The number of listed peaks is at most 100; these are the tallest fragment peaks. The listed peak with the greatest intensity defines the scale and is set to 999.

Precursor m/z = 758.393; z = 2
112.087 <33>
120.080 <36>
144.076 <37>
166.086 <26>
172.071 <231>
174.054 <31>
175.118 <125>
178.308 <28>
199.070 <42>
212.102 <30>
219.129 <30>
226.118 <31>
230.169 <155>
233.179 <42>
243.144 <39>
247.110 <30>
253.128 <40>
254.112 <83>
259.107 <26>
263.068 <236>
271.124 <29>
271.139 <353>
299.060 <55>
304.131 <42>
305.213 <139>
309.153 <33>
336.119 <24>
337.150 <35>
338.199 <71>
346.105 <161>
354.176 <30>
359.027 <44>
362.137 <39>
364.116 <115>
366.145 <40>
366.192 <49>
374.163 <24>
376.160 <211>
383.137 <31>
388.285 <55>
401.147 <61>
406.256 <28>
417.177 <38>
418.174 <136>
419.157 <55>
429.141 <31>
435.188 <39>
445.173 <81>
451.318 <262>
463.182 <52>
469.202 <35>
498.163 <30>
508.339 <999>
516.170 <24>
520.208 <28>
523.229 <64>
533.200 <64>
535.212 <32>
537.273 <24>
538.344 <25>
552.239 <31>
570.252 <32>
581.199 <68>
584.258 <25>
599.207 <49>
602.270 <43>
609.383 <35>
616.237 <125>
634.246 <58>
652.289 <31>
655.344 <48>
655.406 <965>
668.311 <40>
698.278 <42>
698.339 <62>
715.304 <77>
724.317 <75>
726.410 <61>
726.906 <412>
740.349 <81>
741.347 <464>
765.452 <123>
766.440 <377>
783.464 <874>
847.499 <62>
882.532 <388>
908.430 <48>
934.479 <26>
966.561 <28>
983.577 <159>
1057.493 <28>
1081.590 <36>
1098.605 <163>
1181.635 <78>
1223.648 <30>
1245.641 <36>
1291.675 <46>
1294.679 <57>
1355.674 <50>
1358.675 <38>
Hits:
* NGVM[+15.9949]DTVQFGK[+304.2071] (0.99)
Formula: C59[13C]7H107N15[15N]2O21S
Monoisotopic mass: 1514.7724 Da
Backbone bonds with an ion: 9 of 10
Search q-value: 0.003
Species: Mus musculus
Fragment annotation:
| m/z | ion |
|---|---|
| 451.318 | y1 |
| 508.339 | y2 |
| 655.406 | y3 |
| 783.464 | y4 |
| 882.532 | y5 |
| 983.577 | y6 |
| 1098.605 | y7 |
| 1245.641 | y8 |
| 172.071 | b2 |
| 271.139 | b3 |
| 418.174 | b4 |
| 533.200 | b5 |
| 634.246 | b6 |
| 765.452 | y4-H2O |
| 766.440 | y4-NH3 |
| 966.561 | y6-NH3 |
| 1181.635 | y8-CH4SO |
| 253.128 | b3-H2O |
| 254.112 | b3-NH3 |
| 354.176 | b4-CH4SO |
| 401.147 | b4-NH3 |
| 469.202 | b5-CH4SO |
| 516.170 | b5-NH3 |
| 570.252 | b6-CH4SO |
| 616.237 | b6-H2O |
| 715.304 | b7-H2O |
| 144.076 | a2 |
| 243.144 | a3 |
| 247.110 | internal-VM[+15.9949] |
| 263.068 | internal-M[+15.9949]D |
| 304.131 | internal-GVM[+15.9949] |
| 346.105 | internal-M[+15.9949]DT-H2O |
| 362.137 | internal-VM[+15.9949]D |
| 364.116 | internal-M[+15.9949]DT |
| 419.157 | internal-GVM[+15.9949]D |
| 463.182 | internal-VM[+15.9949]DT |
| 120.080 | immonium F |
| 305.213 | whole tag |

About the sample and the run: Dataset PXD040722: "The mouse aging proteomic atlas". Sample origin: Mus musculus. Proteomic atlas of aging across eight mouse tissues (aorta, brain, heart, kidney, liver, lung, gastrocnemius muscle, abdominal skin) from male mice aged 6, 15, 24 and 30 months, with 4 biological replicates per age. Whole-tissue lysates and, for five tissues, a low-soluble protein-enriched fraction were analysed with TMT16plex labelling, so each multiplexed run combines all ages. Recorded for this sample: strain: C57BL/6J; genotype: wild type; mixed in run: ages 6, 15, 24 and 30 months. Protease for the digest: trypsin. Source instrument: Orbitrap Fusion Lumos.